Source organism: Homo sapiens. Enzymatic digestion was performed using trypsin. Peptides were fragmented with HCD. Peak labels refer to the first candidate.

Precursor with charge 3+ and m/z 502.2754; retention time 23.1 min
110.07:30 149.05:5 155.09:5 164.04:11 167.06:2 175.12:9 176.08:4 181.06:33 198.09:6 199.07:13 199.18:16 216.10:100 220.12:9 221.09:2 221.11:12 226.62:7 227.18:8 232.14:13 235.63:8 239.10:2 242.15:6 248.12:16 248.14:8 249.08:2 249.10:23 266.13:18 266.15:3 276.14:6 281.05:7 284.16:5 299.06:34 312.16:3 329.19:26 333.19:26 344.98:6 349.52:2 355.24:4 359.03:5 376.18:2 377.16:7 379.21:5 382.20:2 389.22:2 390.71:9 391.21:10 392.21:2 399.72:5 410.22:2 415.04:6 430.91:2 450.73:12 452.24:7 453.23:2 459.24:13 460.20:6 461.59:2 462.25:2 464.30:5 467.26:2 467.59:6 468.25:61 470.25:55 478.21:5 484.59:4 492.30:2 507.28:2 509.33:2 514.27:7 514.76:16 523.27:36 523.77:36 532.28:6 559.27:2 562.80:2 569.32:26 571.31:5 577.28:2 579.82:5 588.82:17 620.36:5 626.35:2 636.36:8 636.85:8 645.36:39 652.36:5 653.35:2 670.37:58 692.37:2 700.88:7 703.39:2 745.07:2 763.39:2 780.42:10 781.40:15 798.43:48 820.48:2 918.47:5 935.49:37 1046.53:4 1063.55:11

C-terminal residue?
Arginine, R.

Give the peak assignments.
imm H = 110.07; y1 = 175.12; b2-H2O = 198.09; b2-NH3 = 199.07; int(LI-CO) = 199.18; b2 = 216.10; y4-H2O++ = 226.62; int(LI) = 227.18; y2 = 232.14; y4++ = 235.63; int(QL) = 242.15; int(QH) = 266.13; b3-NH3 = 312.16; b3 = 329.19; y3 = 333.19; int(QLI) = 355.24; int(IQH) = 379.21; y7-H2O++ = 390.71; y7-NH3++ = 391.21; y7++ = 399.72; y4-H2O = 452.24; y4-NH3 = 453.23; y8-H2O++ = 459.24; y8++ = 468.25; y4 = 470.25; int(IQHQ) = 507.28; y9-H2O++ = 523.27; y9-NH3++ = 523.77; y9++ = 532.28; y5 = 569.32; y10-H2O++ = 579.82; y10++ = 588.82; y11-H2O++ = 636.36; y11-NH3++ = 636.85; y11++ = 645.36; y6-H2O = 652.36; y6 = 670.37; y12-NH3++ = 700.88; y7-H2O = 780.42; y7-NH3 = 781.40; y7 = 798.43; y8 = 935.49; y9-NH3 = 1046.53; y9 = 1063.55

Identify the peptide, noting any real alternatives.
SQLIQHQTVHTGR [99%]

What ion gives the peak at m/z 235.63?
m/z 235.63: y4++, the last 4 residues (HTGR), charge 2+.

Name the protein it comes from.
Zinc finger protein 582 (ZNF582, Q96NG8), residues 324 to 336.